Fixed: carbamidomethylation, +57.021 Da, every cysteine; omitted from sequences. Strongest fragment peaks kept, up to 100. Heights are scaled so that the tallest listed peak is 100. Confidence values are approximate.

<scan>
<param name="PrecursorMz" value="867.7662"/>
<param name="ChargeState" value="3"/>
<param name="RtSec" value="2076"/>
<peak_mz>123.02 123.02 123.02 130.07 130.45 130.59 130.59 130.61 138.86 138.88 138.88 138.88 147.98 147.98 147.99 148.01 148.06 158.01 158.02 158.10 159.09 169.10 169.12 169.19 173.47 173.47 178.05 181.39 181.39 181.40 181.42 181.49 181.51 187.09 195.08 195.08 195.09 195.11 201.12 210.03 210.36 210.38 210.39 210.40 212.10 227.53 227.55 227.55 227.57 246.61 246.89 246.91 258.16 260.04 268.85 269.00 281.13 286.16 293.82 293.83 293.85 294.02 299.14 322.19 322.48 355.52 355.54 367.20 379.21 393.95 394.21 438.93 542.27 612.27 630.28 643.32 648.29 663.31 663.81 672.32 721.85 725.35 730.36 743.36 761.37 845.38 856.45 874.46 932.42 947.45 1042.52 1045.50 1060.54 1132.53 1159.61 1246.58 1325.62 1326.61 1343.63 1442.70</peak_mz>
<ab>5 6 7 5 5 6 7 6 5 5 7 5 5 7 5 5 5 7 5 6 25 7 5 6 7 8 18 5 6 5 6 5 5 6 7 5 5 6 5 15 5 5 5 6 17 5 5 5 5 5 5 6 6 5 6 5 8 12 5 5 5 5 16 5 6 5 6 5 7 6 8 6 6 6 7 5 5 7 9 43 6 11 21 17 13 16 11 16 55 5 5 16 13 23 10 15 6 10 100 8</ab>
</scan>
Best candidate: ISSTDGSLIWVVPNSLSDSTYGFR [almost certain]
Molecular formula: C116H177N29O39
Bonds covered: 17 of 23
Source protein: S-layer protein (KsCSTR_09970, A0A6G7GLF5)
Organism: Kuenenia stuttgartiensis
Order taken from the database: I1-S2, S3-S7, F23-R24
Peak labels: 158.10 y1-NH3 | 159.09 immonium W | 201.12 b2 | 212.10 internal PN | 258.16 internal WV-CO | 281.13 internal PNS-H2O | 286.16 internal WV | 299.14 internal PNS | 322.19 y2 | 379.21 y3 | 542.27 y4 | 630.28 b7-H2O | 643.32 y5 | 648.29 b7 | 663.31 y12-H2O++ | 663.81 y12-NH3++ | 672.32 y12++ | 721.85 y13++ | 730.36 y6 | 743.36 b8-H2O | 761.37 b8 | 845.38 y7 | 856.45 b9-H2O | 874.46 b9 | 932.42 y8 | 1042.52 b10-H2O | 1045.50 y9 | 1060.54 b10 | 1132.53 y10 | 1159.61 b11 | 1246.58 y11 | 1325.62 y12-H2O | 1326.61 y12-NH3 | 1343.63 y12 | 1442.70 y13

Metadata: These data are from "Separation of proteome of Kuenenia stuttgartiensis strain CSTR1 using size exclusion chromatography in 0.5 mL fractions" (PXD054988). The sample under study is from Candidatus Kuenenia stuttgartensis. Experimental condition: run type: fraction series; strain: CSTR1; material: cell extract; extract: size exclusion fraction F4 (0.5 mL); fraction: F4. Proteins were subjected to digestion with trypsin. Instrument: Orbitrap Fusion (fragmentation by HCD).